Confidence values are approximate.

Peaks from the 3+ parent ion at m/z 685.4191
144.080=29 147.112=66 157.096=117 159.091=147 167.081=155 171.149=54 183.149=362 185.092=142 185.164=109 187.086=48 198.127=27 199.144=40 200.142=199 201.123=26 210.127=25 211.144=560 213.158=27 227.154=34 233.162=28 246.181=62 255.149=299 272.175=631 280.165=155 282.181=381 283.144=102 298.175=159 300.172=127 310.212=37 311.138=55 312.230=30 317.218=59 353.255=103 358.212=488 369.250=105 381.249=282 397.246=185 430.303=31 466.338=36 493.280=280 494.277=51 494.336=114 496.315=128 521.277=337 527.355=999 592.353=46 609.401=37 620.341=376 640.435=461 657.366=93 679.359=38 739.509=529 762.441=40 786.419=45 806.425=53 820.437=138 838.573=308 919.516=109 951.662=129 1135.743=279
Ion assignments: 527.355: y5; 272.175: a2; 211.144: LP internal; 739.509: y7; 358.212: PLF internal; 640.435: y6; 282.181: PLA internal; 620.341: PLFYV internal; 183.149: LP-CO internal; 521.277: PLFY internal; 838.573: y8; 381.249: PLAV internal; 1135.743: y11; 397.246: VPSL internal; 298.175: PSL internal; 280.165: PSL-H2O internal; 167.081: PS-H2O internal; 159.091: imm(W); 185.092: PS internal; 820.437: b6; 951.662: y9; 496.315: PSLVV internal; 300.172: b2; 157.096: PS-CO internal; 185.164: LV-CO internal; 919.516: b7; 283.144: FY-CO internal; 657.366: b5; 147.112: y1; 246.181: y2; 317.218: y3; 311.138: FY internal; 171.149: VV-CO internal; 199.144: VV internal; 609.401: y12-NH3^2; 310.212: VLP internal; 430.303: y4; 312.230: LVV internal; 213.158: LV internal; 201.123: SL internal
Candidate: WLPLFYVPSLVVLPLAVK
Conf.: confident, 99%
Alternative assignments: none
Modifications: none
Formula: C106H164N20O21
Theoretical neutral mass: 2053.2380 Da
Share of listed intensity explained: 84%
Cleavages seen: 13 of 17
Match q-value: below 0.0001
Precursor neutral mass: 2053.235 Da
Order not shown by the fragments: W1-L2, P3-F5, P8-S9

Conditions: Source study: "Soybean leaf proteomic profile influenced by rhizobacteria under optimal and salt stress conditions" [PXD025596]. The sample under study is from Glycine max. Proteolysis was carried out with trypsin. The experiment used Q Exactive HF as its mass spectrometer.